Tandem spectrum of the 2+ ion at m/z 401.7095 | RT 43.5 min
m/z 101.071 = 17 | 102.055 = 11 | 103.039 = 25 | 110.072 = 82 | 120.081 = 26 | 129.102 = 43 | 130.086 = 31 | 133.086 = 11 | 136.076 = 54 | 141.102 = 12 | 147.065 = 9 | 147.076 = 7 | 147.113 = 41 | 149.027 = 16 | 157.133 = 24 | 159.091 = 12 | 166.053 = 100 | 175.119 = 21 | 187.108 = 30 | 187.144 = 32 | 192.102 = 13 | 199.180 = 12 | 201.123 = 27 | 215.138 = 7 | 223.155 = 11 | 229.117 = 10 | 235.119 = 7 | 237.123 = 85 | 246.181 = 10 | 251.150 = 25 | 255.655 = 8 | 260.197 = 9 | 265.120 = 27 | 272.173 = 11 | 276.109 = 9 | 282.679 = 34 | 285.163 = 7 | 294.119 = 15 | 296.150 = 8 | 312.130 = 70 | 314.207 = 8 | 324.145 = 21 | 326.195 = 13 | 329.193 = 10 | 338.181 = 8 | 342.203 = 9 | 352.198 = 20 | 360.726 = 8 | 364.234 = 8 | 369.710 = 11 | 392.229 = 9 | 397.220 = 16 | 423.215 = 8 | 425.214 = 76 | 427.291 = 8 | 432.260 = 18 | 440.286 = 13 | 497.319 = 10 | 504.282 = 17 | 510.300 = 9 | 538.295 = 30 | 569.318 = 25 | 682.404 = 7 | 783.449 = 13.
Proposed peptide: SSHLIVM[Oxidation] (fairly high)
Molecular formula: C34H59N9O11S
Calculated mass: 801.4055 Da
Bonds covered: 4 of 6
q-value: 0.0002
Measured neutral mass: 801.404 Da
Termini: one end was not made by the enzyme
Assigned peaks:
* 166.053 = y_1+ +M[Oxidation]
* 265.120 = y_2+ +V
* 312.130 = b_3+ +SSH
* 425.214 = b_4+ +L
* 538.295 = b_5+ +I
* 102.055 = y_1-CH4SO+
* 201.123 = y_2-CH4SO+
* 314.207 = y_3-CH4SO+
* 427.291 = y_4-CH4SO+
* 294.119 = b_3-H2O+
* 147.076 = a_2+
* 397.220 = a_4+
* 510.300 = a_5+
* 369.710 = precursor-CH4SO++
* 338.181 = internal-SHL
* 364.234 = internal-HLI
* 110.072 = imm. H

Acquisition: Species: Drosophila melanogaster. Enzyme used for proteolysis: trypsin. Acquisition: HCD on Q Exactive.